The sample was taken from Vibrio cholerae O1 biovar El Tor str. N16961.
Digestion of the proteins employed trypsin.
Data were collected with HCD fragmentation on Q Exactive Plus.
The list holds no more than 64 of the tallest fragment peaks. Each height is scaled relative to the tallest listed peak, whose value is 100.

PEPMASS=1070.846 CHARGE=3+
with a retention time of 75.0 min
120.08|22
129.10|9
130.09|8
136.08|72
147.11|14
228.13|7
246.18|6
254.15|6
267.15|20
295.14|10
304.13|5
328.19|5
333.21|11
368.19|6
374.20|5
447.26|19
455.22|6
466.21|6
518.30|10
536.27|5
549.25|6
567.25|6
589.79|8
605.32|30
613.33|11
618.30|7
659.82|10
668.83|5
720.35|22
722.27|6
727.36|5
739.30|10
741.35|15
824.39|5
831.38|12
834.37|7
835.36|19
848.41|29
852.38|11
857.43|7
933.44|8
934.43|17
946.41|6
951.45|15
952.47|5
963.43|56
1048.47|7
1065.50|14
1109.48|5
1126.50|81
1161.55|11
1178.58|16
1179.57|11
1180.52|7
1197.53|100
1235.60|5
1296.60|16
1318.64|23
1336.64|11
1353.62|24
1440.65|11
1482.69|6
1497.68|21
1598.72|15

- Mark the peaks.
  y1 +K = 147.11, y2 +V = 246.18, y3 +S = 333.21, y4 +N = 447.26, y5 +A = 518.30, y6 +S = 605.32, y7 +D = 720.35, y8 +Q = 848.41, y9 +D = 963.43, y10 +Y = 1126.50, y11 +A = 1197.53, y12 +V = 1296.60, y13 +G = 1353.62, y14 +S = 1440.65, y15 +G = 1497.68, y16 +T = 1598.72, b2 +FF = 295.14, b4 +GN = 466.21, b5 +T = 567.25, b7 +GD = 739.30, b8 +I = 852.38, b9 +V = 951.45, b10 +N = 1065.50, b11 +L = 1178.58, b12 +G = 1235.60, b13 +T = 1336.64, y1-H2O = 129.10, y1-NH3 = 130.09, y8-NH3 = 831.38, y9-NH3 = 946.41, y10-NH3 = 1109.48, y11-NH3 = 1180.52, b5-H2O = 549.25, b7-NH3 = 722.27, b8-H2O = 834.37, b8-NH3 = 835.36, b9-H2O = 933.44, b9-NH3 = 934.43, b10-NH3 = 1048.47, b11-NH3 = 1161.55, b13-H2O = 1318.64, b14-NH3 = 1482.69, a2 = 267.15, a8 = 824.39, int(NL) = 228.13, int(DIV) = 328.19, immonium F = 120.08, immonium Y = 136.08

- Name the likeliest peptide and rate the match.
  1. FFGNTGDIVNLGTYLTGSGVAYDQDSANSVK (confidence 99%)

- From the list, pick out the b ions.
  b2, b4, b5, b7, b8, b9, b10, b11, b12 and b13.